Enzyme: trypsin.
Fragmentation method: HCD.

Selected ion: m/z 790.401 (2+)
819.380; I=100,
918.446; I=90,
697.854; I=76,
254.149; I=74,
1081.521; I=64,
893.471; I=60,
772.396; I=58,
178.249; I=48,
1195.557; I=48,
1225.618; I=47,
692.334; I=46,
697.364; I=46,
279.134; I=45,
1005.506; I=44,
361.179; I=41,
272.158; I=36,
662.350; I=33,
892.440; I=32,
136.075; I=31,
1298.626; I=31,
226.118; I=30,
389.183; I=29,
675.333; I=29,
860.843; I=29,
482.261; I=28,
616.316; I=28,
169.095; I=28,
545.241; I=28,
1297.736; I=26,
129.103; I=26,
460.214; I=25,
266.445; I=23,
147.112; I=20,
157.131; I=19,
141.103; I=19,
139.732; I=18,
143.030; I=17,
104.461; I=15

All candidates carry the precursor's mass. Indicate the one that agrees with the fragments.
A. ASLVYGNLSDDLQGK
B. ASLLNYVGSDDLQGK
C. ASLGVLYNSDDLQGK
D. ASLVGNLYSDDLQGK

ASLLNYVGSDDLQGK, choice B. b and y ion matches: 3 for A, 8 for B, 3 for C and 3 for D.

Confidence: 99%
Annotated peaks: 129.103 y1-H2O; 136.075 Y immonium; 147.112 y1; 254.149 b3-H2O; 272.158 b3; 482.261 b5-NH3; 662.350 b6; 675.333 y6; 819.380 y8; 918.446 y9; 1081.521 y10; 1195.557 y11